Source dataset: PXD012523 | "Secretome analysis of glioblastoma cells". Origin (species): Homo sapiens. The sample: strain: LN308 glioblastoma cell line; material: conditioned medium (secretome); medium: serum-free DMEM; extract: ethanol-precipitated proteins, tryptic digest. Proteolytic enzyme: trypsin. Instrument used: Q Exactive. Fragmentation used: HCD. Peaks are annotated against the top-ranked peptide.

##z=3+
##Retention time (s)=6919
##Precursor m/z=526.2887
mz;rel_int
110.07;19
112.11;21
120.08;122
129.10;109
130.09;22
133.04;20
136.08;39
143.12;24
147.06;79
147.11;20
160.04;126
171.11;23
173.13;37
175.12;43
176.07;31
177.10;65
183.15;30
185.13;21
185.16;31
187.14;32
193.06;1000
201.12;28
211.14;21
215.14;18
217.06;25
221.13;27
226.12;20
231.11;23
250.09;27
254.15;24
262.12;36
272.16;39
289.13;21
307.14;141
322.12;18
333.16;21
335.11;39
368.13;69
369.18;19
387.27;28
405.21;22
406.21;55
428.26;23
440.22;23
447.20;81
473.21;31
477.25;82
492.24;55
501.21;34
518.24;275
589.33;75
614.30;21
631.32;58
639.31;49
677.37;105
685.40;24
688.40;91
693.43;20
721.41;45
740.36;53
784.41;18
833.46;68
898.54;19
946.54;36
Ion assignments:
147.11,y1
307.14,y2
406.21,y3
477.25,y4
677.37,y6
833.46,y8
946.54,y9
262.12,b2
333.16,b3
447.20,b4
518.24,b5
631.32,b6
129.10,y1-H2O
130.09,y1-NH3
289.13,y2-H2O
501.21,b5-NH3
614.30,b6-NH3
177.10,a1
254.15,internal-SLA-H2O
272.16,internal-SLA
120.08,imm(F)
133.04,imm(C(cam))
Likeliest peptide: [+57.0215]-FGANAILGVSLAVC[+57.0215]K (confidence 0.70); something unlisted (confidence 0.30)